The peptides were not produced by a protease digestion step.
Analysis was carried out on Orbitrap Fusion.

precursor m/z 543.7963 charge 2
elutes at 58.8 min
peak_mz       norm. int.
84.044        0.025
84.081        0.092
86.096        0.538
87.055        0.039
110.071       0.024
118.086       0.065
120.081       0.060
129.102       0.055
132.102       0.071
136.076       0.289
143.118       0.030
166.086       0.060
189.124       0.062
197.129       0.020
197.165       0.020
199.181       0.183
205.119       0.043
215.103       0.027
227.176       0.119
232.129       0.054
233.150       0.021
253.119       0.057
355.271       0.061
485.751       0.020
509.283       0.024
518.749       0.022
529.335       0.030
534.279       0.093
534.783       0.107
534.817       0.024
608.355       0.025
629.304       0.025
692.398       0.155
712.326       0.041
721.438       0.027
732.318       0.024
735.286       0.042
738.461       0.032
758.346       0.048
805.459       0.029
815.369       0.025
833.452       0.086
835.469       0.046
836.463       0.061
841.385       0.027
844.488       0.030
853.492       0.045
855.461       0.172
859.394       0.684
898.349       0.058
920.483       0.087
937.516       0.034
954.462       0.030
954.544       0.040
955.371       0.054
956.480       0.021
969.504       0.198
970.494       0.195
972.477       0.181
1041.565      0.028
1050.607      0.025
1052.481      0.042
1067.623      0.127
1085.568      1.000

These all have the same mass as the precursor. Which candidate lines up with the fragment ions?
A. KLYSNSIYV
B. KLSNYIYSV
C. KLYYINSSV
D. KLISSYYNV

D = KLISSYYNV. Compare the matched b and y ions: 2 for A, 3 for B, 3 for C and 8 for D.

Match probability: 0.99
Explained peaks:
y1 118.09
y2 232.13
y6 732.32
b3 355.27
b5 529.34
b6 692.40
b7 855.46
b8 969.50
y2-NH3 215.10
Imm-K-NH3 84.08
Imm-L/I 86.10
Imm-N 87.06
Imm-Y 136.08
Probably mixed in: ILTERGYSF (2+, m/z 543.29): y1 166.09, b2 227.18, y2 253.12, y5 629.30, y6 758.35, b7 833.45, y7 859.39, b8 920.48, y8 972.48